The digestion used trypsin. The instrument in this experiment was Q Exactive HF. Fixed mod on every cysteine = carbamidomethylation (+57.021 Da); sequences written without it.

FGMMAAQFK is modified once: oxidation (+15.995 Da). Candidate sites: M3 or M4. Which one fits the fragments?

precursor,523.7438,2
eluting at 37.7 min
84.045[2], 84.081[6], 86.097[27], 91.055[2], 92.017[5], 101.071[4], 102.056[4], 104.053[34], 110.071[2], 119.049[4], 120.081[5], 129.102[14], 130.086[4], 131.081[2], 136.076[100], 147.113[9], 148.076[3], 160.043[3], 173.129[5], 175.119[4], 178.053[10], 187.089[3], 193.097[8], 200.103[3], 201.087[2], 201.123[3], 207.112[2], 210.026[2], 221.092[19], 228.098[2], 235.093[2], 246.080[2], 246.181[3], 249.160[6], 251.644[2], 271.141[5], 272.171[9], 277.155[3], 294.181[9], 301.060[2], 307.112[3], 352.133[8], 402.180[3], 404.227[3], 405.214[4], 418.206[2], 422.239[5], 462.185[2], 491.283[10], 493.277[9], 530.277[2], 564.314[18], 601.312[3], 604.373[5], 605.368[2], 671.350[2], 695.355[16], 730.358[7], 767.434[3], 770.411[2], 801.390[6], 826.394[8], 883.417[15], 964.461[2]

Checked against b_3 at 352.133 and y_6 at 695.355: M3 fits, no fit for M4. The modification is assigned to M3: FGM(ox)MAAQFK.

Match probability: 99%
Fragment annotation: 147.113 -> y_1 | 294.181 -> y_2 | 422.239 -> y_3 | 493.277 -> y_4 | 564.314 -> y_5 | 695.355 -> y_6 | 352.133 -> b_3 | 129.102 -> y_1-18 | 130.086 -> y_1-17 | 277.155 -> y_2-17 | 404.227 -> y_3-18 | 405.214 -> y_3-17 | 187.089 -> b_2-18 | 271.141 -> AAQ internal | 402.180 -> MAAQ internal | 418.206 -> AAQF internal | 84.045 -> imm Q-17 | 84.081 -> imm K-17 | 101.071 -> imm Q | 104.053 -> imm M | 120.081 -> imm F